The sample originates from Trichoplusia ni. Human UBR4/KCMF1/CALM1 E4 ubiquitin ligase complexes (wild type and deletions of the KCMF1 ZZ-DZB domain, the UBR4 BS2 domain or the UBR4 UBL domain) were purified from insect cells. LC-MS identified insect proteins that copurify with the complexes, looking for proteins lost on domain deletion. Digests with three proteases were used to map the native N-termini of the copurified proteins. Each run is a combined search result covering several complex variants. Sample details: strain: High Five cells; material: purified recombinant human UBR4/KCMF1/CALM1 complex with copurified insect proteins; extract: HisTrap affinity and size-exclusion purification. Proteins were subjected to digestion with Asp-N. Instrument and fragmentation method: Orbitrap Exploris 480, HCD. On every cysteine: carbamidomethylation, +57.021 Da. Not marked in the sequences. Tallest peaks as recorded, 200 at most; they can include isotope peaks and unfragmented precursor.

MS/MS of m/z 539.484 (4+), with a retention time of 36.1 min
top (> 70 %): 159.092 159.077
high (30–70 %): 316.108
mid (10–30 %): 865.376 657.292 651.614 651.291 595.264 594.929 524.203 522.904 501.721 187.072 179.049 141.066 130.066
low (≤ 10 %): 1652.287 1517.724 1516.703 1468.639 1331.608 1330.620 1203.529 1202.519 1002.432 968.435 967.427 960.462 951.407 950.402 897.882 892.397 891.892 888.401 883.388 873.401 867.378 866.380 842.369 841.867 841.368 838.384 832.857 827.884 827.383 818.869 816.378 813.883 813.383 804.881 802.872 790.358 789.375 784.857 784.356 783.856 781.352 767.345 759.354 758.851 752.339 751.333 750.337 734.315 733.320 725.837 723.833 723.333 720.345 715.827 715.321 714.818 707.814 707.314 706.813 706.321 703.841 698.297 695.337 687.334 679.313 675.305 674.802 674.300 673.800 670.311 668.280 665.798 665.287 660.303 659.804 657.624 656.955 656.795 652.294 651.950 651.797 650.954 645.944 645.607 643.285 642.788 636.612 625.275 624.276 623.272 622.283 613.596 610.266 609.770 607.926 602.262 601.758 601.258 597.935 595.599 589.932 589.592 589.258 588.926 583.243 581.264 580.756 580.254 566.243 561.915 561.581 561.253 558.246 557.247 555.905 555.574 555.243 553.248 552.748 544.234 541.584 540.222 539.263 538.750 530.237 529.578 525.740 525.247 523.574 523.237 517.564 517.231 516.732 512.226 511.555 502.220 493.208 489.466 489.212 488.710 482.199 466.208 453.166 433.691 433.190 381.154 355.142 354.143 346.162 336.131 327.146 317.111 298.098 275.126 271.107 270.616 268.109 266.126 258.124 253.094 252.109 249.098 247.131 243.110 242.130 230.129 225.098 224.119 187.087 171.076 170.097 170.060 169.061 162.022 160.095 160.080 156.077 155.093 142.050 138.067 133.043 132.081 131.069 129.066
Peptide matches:
  DAWTDHQVAEHNQVAHHC (99%)
Modifications: only the fixed ones
Chemical formula: C90H127N31O30S
Theoretical neutral mass: 2153.9086 Da
Matched intensity: 62%
Protein match: Zinc finger protein Xfin-like (LOC113504581, A0A7E5WRG6)
Residues: 871-888
Observed mass: 2153.907 Da
Stretches of unproven order: D1-A2, N12-Q13
Peak annotations:
133.043,immonium C(cam)
159.077,a2
159.092,immonium W
160.080,a2 M+1
160.095,immonium W M+1
169.061,b2-H2O
179.049,y1
187.072,b2
225.098,int DH-CO
230.129,int AW-CO
243.110,int NQ
247.131,int HH-CO
252.109,int HN
253.094,int DH
258.124,int AW
266.126,int HQ
275.126,int HH
298.098,y2-H2O
316.108,y2
317.111,y2 M+1
336.131,int TDH-H2O
346.162,int AHH
354.143,int TDH
381.154,int DHQ
433.190,y7^2
433.691,y7^2 M+1
453.166,y3
482.199,int TDHQ
493.208,y8-NH3^2
501.721,y8^2
502.220,y8^2 M+1
511.555,b13^3
522.904,y13^3
523.237,y13^3 M+1
523.574,y13^3 M+2
524.203,y4
540.222,int WTDH
561.253,y14^3
566.243,y9^2
594.929,y15^3
595.264,y15^3 M+1
595.599,y15^3 M+2
601.758,y10^2
602.262,y10^2 M+1
623.272,y5
624.276,y5 M+1
625.275,y5 M+2
642.788,y11-NH3^2
643.285,y11-NH3^2 M+1
651.291,y11^2
651.797,y11^2 M+1
652.294,y11^2 M+2
656.955,y16^3
657.292,y16^3 M+1
657.624,y16^3 M+2
706.321,y12-H2O^2
706.813,y12-NH3^2
707.314,y12-NH3^2 M+1
707.814,y12-NH3^2 M+2
715.321,y12^2
715.827,y12^2 M+1
783.856,y13^2
784.356,y13^2 M+1
784.857,y13^2 M+2
832.857,y14-NH3^2
841.368,y14^2
841.867,y14^2 M+1
842.369,y14^2 M+2
865.376,y7
866.380,y7 M+1
867.378,y7 M+2
891.892,y15^2
892.397,y15^2 M+1
1002.432,y8
1202.519,y10
1203.529,y10 M+1